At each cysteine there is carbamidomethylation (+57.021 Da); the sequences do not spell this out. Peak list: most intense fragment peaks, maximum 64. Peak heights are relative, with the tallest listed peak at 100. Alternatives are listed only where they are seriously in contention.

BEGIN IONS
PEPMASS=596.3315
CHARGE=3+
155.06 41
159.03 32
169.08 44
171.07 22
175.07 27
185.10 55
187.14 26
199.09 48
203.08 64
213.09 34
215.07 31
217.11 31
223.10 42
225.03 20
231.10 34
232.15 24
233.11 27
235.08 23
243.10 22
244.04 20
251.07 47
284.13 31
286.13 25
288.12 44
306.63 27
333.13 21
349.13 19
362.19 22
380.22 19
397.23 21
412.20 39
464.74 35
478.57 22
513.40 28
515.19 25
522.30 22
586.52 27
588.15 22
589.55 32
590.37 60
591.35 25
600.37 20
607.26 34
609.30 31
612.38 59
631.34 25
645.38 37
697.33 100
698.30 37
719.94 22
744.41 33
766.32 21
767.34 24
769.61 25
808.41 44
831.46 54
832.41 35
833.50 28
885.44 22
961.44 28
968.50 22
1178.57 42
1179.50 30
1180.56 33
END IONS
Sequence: K(+8)LVMEPTFK(+8)PWQMK(+8), probability 99%
PTMs: a heavy SILAC label on K1, a heavy SILAC label on K9 and a heavy SILAC label on K14
Chemical formula: C65[13C]18H131N13[15N]6O19S2
Calculated monoisotopic mass: 1785.9736 Da
Mass error: -0.5 ppm
Share of listed intensity explained: 25%
Bond coverage: 7 of 13
Protein's organism: Homo sapiens
Precursor neutral mass: 1785.973 Da
Stretches of unproven order: K1-L2, M4-E5, P6-K9, W11-Q12
Peak labels: 155.06: y1, 159.03: imm W, 175.07: b3²⁺, 233.11: b2-NH3, 286.13: y2, 349.13: b3, 397.23: y3-NH3, 513.40: y12³⁺, 600.37: y4, 609.30: b5, 697.33: y5, 698.30: y5 iso1, 719.94: y11²⁺, 769.61: y12²⁺, 1178.57: y9, 1179.50: y9 iso1

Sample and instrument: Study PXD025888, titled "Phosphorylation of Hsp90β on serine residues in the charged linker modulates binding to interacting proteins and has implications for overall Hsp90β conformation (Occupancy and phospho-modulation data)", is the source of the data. Sample species: Homo sapiens. The mass spectrometer was Orbitrap Fusion. Fragment masses are of low resolution, good to about 0.5 m/z.